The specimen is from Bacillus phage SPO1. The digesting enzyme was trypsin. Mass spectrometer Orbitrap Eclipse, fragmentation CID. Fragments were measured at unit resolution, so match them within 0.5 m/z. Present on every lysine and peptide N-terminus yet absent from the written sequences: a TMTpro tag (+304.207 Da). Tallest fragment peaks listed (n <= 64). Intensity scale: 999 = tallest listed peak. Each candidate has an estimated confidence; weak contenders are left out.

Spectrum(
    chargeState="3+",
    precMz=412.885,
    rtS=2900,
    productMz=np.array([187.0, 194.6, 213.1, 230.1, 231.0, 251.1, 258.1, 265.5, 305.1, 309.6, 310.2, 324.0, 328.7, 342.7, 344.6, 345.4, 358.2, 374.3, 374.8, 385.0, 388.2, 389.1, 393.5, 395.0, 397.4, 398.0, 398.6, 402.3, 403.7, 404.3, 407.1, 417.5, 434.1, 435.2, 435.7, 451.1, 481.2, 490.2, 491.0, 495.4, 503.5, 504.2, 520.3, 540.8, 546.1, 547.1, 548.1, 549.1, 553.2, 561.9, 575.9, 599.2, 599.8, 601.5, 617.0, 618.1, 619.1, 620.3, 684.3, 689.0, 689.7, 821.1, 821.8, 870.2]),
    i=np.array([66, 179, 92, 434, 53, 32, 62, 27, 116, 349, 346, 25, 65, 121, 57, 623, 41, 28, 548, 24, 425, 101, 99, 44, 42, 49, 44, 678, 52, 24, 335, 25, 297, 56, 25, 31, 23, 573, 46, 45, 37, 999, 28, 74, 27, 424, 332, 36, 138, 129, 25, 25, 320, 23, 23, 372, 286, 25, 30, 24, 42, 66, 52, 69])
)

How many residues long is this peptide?
Number of residues: 7.

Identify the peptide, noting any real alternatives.
ELHWHPN (confidence 90%)

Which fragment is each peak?
  504.2 b5++
  402.3 y6++
  345.4 y5++
  230.1 y2+
  547.1 b2+
  407.1 p-H2O+++
  434.1 b1+
  553.2 y4+
  342.7 b3++
  213.1 y2-NH3+
  435.2 b1+ isotope
  684.3 b3+
  435.7 b4++

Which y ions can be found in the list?
y2, y4, y5 and y6.

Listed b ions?
b1, b2, b3, b4 and b5.